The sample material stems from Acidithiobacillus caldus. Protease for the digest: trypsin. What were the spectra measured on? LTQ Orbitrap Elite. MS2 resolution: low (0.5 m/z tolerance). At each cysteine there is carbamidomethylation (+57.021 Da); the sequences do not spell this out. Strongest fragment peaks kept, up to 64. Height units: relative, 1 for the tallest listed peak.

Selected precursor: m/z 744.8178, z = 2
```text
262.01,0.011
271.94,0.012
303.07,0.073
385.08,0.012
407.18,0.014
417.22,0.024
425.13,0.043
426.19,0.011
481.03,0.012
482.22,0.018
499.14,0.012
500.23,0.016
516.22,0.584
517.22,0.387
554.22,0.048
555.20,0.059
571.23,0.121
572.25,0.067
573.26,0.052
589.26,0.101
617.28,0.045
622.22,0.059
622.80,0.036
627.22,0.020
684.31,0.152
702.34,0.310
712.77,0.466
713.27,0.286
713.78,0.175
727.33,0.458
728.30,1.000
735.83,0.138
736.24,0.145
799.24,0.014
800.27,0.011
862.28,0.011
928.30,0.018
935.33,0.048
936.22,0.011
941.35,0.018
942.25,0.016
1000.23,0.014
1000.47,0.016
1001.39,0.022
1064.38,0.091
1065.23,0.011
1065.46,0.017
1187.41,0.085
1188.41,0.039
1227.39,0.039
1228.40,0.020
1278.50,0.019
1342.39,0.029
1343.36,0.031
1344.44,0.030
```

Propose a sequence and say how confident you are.
RQM[Oxidation]EEATSDYDK 0.99

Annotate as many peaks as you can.
y6 = 728.30 | parent-H2O 2+ = 735.83 | b9 = 1064.38 | y10-NH3 = 1187.41 | y3 = 425.13 | y10-NH3 M+1 = 1188.41 | b10 = 1227.39 | b11 = 1342.39 | y5 = 627.22 | b10 M+1 = 1228.40 | y3 M+1 = 426.19 | b9 M+1 = 1065.23

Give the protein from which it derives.
Chaperonin GroEL (groEL, A0A1E7YW66), residues 351 to 362.

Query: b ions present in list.
b9, b10 and b11.

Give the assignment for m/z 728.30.
m/z 728.30 is identified as y6, representing the last 6 residues (TSDYDK), charge 1+.